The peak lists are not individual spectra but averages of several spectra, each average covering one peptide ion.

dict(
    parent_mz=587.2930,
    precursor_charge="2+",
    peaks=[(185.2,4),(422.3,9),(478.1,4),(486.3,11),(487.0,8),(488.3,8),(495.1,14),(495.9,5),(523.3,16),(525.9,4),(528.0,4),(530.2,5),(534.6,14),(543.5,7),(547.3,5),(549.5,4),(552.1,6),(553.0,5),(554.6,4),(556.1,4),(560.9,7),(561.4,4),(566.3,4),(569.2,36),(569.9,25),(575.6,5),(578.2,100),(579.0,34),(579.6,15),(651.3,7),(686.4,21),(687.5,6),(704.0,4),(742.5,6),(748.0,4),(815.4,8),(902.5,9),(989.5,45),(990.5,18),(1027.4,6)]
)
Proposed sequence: ALSSEYTFQK [99%]
PTMs: none
Elemental formula: C53H80N12O18
Monoisotopic mass: 1172.5714 Da
Bond coverage: 7 of 9
Organism: Schizosaccharomyces pombe
Ions assigned: 578.2 precursor-H2O^2; 989.5 y8; 686.4 y5; 990.5 y8 iso1; 523.3 y4; 495.1 y8^2; 486.3 y8-H2O^2; 902.5 y7; 422.3 y3; 815.4 y6; 488.3 b5; 651.3 b6; 1027.4 b9; 687.5 y5 iso1; 185.2 b2

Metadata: Sample species: Schizosaccharomyces pombe. Which fragmentation method? CID. Fragment masses are of low resolution, good to about 0.5 m/z.